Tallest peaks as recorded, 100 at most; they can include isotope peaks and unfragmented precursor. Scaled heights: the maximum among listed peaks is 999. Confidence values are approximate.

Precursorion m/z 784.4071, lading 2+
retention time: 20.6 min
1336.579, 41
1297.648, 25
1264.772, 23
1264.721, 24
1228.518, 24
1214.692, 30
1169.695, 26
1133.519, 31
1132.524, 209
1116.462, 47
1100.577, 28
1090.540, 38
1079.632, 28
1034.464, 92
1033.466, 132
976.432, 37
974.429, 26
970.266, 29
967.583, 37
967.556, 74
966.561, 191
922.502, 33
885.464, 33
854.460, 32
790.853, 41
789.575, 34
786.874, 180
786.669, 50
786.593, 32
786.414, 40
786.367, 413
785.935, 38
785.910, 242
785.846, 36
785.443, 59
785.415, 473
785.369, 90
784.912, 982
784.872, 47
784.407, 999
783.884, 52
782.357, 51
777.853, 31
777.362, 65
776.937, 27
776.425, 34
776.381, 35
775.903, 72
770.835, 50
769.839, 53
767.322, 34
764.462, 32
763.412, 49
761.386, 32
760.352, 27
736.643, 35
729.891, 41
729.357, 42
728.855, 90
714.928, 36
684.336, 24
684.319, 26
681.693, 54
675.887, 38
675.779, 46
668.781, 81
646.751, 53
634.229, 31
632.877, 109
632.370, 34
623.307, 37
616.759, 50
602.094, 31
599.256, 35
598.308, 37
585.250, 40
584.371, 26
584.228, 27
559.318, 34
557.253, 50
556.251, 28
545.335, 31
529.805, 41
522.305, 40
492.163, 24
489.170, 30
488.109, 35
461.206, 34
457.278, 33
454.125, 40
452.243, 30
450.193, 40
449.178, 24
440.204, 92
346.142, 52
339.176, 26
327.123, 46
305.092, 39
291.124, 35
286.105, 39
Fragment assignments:
- y5, 584.37
- y8, 966.56
- y9, 1079.63
- y11++, 632.37
- y12++, 675.89
- b3, 305.09
- b5, 489.17
- precursor-NH3++, 775.90
- precursor++, 784.41
- precursor++ isotope, 784.91
- precursor++ 2nd isotope, 785.42
- precursor++ 3rd isotope, 785.91
- y8 isotope, 967.56
Rank 1: C[Carbamidomethyl]GSPSLPERPLQVK
Reliability: good
Modified residues: carbamidomethylation on C1 | Elemental formula: C67H114N20O21S | Theoretical neutral mass: 1566.8188 Da | Matched intensity: 43% | Backbone bonds with an ion: 5 of 13

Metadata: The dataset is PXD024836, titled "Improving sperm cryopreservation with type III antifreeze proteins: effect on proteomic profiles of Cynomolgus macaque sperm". Sample details: organism: Macaca fascicularis; material: sperm. Protease for the digest: trypsin. The spectra were recorded on timsTOF Pro.